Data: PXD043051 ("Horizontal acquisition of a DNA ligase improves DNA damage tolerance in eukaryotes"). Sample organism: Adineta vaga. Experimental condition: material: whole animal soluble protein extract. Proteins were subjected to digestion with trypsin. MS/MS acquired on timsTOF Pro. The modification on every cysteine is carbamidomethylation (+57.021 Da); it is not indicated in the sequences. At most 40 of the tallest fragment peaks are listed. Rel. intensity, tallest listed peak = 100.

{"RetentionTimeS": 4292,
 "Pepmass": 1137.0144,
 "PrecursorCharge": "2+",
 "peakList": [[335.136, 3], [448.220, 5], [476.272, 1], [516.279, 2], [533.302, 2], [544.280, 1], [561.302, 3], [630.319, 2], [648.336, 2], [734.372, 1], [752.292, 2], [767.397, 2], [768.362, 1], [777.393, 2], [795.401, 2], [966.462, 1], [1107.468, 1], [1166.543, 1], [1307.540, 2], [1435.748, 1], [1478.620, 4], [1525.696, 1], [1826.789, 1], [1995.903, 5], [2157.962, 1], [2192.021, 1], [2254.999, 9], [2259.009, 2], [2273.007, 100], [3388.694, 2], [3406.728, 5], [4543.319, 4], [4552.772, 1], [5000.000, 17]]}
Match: NYGLLSFGNEAEEDEEEVTK (confidence 90%)
Formula: C97H145N23O40
Calculated monoisotopic mass: 2272.0019 Da
Share of listed intensity explained: 71%
Bonds covered: 9 of 19
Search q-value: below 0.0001
Ion assignments:
- p, 2273.007
- b4, 448.220
- y18, 1995.903
- y13, 1478.620
- b5, 561.302
- b3, 335.136
- b6, 648.336
- b7-H2O, 777.393
- b7, 795.401
- y11, 1307.540
- b6-H2O, 630.319
- y4, 476.272
- b11, 1166.543
- b9, 966.462
- y9, 1107.468
- b5-NH3, 544.280